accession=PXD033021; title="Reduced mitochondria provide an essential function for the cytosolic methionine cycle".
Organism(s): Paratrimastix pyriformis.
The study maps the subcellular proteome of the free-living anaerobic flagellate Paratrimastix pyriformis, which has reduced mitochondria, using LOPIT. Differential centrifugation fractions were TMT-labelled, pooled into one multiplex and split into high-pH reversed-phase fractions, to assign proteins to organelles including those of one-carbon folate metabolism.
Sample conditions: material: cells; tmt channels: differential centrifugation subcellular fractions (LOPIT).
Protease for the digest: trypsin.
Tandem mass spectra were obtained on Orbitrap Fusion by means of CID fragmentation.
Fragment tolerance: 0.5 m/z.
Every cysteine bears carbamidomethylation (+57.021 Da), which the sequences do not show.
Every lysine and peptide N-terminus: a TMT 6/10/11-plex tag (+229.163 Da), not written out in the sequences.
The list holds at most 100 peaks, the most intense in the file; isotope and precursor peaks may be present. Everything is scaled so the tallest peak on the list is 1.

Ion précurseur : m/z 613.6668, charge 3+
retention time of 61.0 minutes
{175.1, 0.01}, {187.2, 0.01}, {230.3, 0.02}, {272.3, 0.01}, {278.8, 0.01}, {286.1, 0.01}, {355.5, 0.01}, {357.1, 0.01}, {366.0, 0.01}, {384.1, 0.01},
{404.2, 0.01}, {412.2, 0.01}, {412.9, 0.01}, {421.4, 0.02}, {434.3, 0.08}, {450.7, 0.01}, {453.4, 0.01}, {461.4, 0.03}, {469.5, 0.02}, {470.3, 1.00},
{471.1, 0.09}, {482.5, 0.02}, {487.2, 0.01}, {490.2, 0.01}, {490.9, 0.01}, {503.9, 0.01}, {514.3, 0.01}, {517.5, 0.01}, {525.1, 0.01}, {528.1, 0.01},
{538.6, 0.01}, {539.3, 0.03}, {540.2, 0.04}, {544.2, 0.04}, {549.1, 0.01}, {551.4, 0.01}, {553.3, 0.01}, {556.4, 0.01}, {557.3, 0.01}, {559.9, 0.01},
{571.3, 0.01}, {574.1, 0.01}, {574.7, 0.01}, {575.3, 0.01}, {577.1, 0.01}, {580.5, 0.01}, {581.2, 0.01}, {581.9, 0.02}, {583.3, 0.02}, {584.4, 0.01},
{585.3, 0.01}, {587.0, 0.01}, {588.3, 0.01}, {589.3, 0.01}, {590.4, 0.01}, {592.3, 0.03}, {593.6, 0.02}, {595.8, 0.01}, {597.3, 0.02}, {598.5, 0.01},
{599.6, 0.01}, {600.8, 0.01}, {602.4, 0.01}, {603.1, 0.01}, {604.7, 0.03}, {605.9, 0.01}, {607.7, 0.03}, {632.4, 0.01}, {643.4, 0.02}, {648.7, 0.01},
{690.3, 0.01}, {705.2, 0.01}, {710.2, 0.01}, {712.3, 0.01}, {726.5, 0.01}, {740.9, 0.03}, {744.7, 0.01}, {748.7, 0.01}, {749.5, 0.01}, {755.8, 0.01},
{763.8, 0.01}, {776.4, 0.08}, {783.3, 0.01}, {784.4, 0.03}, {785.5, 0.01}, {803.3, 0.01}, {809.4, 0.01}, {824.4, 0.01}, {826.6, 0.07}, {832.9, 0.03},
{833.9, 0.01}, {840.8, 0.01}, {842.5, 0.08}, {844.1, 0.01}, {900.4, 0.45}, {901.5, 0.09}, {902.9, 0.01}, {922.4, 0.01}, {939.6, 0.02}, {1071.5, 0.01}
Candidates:
1) LGRPGNDPCVGGAAIR [near certain, 99%]
Modified residues: only the fixed ones
Theoretical neutral mass: 1837.9784 Da
Precursor error: +0.1 ppm
Share of listed intensity explained: 60%
Bond coverage: 6 of 15
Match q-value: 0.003
Protein match: Uncharacterized protein (PAPYR_3244, A0ABQ8UN42)
Neutral mass: 1837.979 Da
Order not fixed by the main ion series: L1-P4, G5-D7, P8-V10, G11-A13
Peak labels: 544.2 = y6+ | 900.4 = y9+ | 593.6 = y12++ | 470.3 = b7++ | 740.9 = b13++ | 776.4 = b14++ | 832.9 = b15++ | 539.3 = b3-NH3+ | 607.7 = prec-H2O+++ | 901.5 = y9+ 13C